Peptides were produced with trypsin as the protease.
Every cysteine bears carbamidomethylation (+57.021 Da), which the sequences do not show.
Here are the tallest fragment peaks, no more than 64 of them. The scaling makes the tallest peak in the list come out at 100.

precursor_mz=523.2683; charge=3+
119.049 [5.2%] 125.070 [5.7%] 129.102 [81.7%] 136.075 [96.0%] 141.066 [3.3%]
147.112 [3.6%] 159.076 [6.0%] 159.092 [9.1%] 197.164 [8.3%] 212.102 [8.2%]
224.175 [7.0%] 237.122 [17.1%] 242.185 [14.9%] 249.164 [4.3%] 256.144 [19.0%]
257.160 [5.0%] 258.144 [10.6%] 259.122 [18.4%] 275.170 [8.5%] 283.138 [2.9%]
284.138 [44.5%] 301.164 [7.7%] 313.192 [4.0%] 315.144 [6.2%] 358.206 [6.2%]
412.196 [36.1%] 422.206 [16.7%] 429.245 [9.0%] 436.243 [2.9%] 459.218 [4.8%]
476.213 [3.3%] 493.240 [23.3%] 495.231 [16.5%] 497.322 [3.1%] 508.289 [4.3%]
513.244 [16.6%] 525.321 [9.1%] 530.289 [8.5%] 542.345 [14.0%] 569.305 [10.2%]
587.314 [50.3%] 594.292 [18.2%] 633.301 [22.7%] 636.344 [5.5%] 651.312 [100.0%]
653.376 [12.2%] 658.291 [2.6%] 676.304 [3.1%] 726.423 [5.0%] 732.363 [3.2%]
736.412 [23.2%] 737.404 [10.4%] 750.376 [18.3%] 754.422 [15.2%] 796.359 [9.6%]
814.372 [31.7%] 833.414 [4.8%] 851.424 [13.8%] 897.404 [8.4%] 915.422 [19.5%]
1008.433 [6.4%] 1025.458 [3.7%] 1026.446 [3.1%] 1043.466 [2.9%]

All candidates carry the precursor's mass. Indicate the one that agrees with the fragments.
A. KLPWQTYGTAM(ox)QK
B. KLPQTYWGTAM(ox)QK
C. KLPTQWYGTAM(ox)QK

Chosen: A (KLPWQTYGTAM(ox)QK). b and y ions with a match: 12 for A, 7 for B and 9 for C.

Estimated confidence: very strong, 99%
Ions assigned: {"y1": 147.112, "y2": 275.170, "y3": 422.206, "y4": 493.240, "y5": 594.292, "y6": 651.312, "y7": 814.372, "y8": 915.422, "b2": 242.185, "b4": 525.321, "b5": 653.376, "b6": 754.422, "y1-H2O": 129.102, "y2-H2O": 257.160, "y2-NH3": 258.144, "y3-CH4SO": 358.206, "y4-CH4SO": 429.245, "y4-NH3": 476.213, "y5-CH4SO": 530.289, "y6-CH4SO": 587.314, "y6-H2O": 633.301, "y7-CH4SO": 750.376, "y7-H2O": 796.359, "y8-CH4SO": 851.424, "y8-H2O": 897.404, "y9-H2O": 1025.458, "y9-NH3": 1026.446, "y9-H2O++": 513.244, "b2-H2O": 224.175, "b4-NH3": 508.289, "b5-NH3": 636.344, "b6-H2O": 736.412, "b6-NH3": 737.404, "a4": 497.322, "a6": 726.423, "int GT-H2O": 141.066, "int GT": 159.076, "int PW-CO": 256.144, "int PW": 284.138, "int WQ": 315.144, "int PWQ": 412.196, "int PWQTY": 676.304, "Y immonium": 136.075, "W immonium": 159.092}